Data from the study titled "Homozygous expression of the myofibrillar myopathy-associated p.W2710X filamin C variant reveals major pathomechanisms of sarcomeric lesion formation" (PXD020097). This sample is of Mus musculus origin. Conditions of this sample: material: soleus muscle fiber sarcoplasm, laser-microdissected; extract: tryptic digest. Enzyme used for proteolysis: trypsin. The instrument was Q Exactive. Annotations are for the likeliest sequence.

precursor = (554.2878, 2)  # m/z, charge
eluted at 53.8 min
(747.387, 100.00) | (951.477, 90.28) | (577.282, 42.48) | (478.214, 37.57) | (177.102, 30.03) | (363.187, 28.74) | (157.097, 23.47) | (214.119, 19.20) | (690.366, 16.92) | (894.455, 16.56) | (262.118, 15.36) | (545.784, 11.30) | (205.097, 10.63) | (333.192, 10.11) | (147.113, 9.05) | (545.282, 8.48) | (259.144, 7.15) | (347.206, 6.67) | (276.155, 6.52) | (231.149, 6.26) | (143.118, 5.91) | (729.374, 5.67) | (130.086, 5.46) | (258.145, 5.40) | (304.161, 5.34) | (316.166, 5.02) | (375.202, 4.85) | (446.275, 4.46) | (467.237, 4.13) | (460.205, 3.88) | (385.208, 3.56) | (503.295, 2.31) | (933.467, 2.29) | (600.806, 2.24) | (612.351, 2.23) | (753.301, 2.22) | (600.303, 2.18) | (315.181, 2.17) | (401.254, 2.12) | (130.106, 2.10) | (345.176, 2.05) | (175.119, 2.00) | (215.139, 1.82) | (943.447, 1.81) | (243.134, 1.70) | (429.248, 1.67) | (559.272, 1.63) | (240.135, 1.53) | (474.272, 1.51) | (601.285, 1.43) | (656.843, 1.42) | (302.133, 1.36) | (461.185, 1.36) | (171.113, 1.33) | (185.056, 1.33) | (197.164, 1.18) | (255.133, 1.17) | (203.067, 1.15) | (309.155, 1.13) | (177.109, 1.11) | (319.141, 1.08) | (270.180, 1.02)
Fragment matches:
  130.086 y1-NH3+
  143.118 internal GL-CO
  147.113 y1+
  157.097 b2+
  171.113 internal GL
  177.102 internal GF-CO
  185.056 internal DS-H2O
  203.067 internal DS
  205.097 internal GF
  214.119 b3+
  258.145 y2-H2O+
  262.118 internal GFG
  270.180 internal GLV
  276.155 y2+
  302.133 internal VDS
  345.176 y3-H2O+
  363.187 y3+
  375.202 internal GFGL
  385.208 internal GLVD
  460.205 y4-H2O+
  461.185 y4-NH3+
  467.237 y9-H2O++
  478.214 y4+
  545.282 prec-H2O++
  545.784 prec-H2O++ M+1
  559.272 y5-H2O+
  577.282 y5+
  612.351 b7-H2O+
  690.366 y6+
  729.374 y7-H2O+
  747.387 y7+
  894.455 y8+
  933.467 y9-H2O+
  943.447 b10-H2O+
  951.477 y9+
Likeliest peptide: GVGFGLVDSEK, 99%
Mods: none; Calculated mass: 1106.5608 Da; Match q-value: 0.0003; Source protein: Calsequestrin-1 (Casq1, O09165); Position in protein: 103-113; Organism: Mus musculus; Precursor neutral mass: 1106.561 Da; Residues whose order the peaks leave open: G1-V2